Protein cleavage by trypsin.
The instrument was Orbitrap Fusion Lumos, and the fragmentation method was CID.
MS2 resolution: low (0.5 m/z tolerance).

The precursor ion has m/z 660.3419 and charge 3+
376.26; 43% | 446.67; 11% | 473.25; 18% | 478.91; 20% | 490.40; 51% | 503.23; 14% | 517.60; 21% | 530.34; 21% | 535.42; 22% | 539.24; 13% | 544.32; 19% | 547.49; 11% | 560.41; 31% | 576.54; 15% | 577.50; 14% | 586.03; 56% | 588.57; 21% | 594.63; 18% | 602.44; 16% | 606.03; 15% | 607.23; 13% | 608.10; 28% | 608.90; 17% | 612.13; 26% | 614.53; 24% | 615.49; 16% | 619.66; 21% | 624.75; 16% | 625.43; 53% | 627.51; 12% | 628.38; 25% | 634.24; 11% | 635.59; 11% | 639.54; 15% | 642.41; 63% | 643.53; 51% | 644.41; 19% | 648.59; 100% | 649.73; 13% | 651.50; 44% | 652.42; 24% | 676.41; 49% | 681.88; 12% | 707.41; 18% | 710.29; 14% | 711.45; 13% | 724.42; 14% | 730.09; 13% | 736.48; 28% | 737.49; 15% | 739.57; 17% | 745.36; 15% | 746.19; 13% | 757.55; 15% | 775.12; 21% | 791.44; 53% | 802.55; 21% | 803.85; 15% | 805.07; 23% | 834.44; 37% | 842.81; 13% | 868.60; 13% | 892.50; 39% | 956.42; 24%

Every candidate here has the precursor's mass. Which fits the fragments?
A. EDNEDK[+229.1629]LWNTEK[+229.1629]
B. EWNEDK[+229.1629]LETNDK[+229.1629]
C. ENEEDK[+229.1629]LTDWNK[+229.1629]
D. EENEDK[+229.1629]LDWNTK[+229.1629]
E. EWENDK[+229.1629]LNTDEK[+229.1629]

ENEEDK[+229.1629]LTDWNK[+229.1629], labeled C.

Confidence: 99%
Peaks accounted for: 586.03 b8-H2O++; 791.44 y4+; 490.40 y2+; 676.41 y3+; 376.26 y1+; 892.50 y5+; 956.42 b6-H2O+; 802.55 b11++; 544.32 b7++; 739.57 y8++; 745.36 b10++; 503.23 y6++; 868.60 y10++; 681.88 y7++